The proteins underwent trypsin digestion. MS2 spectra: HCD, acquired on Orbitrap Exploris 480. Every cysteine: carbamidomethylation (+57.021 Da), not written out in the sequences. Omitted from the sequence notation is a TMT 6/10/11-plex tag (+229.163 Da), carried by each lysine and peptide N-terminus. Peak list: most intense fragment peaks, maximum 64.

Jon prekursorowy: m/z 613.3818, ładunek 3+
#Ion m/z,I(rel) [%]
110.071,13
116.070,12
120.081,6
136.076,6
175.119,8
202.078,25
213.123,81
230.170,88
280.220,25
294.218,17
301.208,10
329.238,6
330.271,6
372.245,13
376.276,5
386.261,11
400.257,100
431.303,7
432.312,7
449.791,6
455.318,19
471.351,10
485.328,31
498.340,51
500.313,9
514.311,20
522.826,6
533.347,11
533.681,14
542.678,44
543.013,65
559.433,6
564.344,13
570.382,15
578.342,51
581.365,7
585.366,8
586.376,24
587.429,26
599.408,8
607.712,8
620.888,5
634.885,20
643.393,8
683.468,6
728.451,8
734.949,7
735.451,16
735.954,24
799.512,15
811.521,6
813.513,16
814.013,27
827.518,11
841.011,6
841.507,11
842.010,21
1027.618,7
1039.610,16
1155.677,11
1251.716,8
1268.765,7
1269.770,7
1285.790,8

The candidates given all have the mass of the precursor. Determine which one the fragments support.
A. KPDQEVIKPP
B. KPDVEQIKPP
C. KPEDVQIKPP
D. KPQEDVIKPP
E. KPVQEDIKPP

Answer: B

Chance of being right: 99%
Peak annotations:
mz,ion
116.07,y1
213.12,y2
230.17,cleaved tag
294.22,b1++
400.26,b3++
449.79,b4++
514.31,b5++
559.43,a1
570.38,y3
578.34,b6++
587.43,b1
599.41,int QIK
607.71,parent-NH3+++
634.89,b7++
683.47,y4
728.45,int EQIK
799.51,b3
811.52,y5
813.51,b8++
814.01,b8++ M+1
1027.62,b5
1155.68,b6
1251.72,y9
1268.77,b7
1269.77,b7 M+1